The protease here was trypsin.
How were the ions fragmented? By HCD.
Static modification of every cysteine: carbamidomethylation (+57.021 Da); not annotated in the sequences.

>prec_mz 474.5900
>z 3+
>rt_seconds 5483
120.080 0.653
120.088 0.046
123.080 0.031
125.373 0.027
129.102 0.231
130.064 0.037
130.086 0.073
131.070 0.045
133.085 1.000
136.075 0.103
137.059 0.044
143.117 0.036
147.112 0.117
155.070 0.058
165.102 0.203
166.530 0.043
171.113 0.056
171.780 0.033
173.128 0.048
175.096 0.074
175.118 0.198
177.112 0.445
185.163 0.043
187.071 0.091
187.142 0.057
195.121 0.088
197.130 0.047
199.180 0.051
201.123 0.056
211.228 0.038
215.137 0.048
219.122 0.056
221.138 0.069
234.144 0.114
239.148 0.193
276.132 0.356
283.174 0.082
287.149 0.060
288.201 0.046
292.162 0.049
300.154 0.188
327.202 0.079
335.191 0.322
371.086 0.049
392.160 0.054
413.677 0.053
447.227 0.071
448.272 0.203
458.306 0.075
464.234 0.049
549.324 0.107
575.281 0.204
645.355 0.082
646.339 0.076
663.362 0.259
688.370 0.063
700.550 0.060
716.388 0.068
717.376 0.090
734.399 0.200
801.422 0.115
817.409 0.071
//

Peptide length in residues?
The peptide is 13 residues long.

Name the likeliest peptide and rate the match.
  FQIGELANTLTSK - very high, 99%

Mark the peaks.
imm. F = 120.080 | y1-H2O = 129.102 | y1-NH3 = 130.086 | y1 = 147.112 | y2 = 234.144 | b2 = 276.132 | internal IGE = 300.154 | y3 = 335.191 | y4 = 448.272 | y5 = 549.324 | b5 = 575.281 | y6-H2O = 645.355 | y6-NH3 = 646.339 | y6 = 663.362 | b6 = 688.370 | y7-H2O = 716.388 | y7-NH3 = 717.376 | y7 = 734.399

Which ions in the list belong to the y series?
y1, y2, y3, y4, y5, y6 and y7.

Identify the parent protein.
Formin-binding protein 4 (FNBP4, Q8N3X1), residues 528 to 540.

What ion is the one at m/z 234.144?
m/z 234.144 = y2; the last 2 residues (SK), charge 1+.